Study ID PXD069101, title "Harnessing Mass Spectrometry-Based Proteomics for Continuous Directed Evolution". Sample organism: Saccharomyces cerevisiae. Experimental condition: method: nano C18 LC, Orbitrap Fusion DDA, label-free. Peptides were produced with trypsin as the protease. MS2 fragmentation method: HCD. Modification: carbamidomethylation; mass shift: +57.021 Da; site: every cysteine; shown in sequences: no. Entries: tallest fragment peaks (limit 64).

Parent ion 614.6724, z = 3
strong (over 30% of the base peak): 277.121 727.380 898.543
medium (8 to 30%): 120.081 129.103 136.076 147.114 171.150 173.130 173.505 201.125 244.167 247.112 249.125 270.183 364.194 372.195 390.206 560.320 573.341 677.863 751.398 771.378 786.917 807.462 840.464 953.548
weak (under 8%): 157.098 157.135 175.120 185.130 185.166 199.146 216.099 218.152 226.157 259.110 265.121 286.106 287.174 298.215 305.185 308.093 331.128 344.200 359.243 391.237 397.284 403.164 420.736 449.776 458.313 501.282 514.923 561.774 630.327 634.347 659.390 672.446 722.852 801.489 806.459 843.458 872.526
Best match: GVIAFSSGNHAQAIALSAK
Reliability: 99%
Other candidates: none
Modified residues: none
Formula: C81H132N24O25
Precursor error: +8.6 ppm
Bond coverage: 10 of 18
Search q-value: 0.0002
Source protein: L-threo-3-hydroxyaspartate ammonia-lyase (SRY1, P36007)
Residues: 72-90
Observed mass: 1840.995 Da
Order not fixed by the main ion series: G1-V2, S7-H10, Q12-L16
Assignments: F immonium 120.081; a2 129.103; y1 147.114; b2 157.098; y2-NH3 201.125; y2 218.152; b3 270.183; y3-H2O 287.174; internal IAL 298.215; y3 305.185; y13++ 634.347; y14++ 677.863; y15++ 751.398; y16++ 786.917; y8 801.489; y17++ 843.458; y9 872.526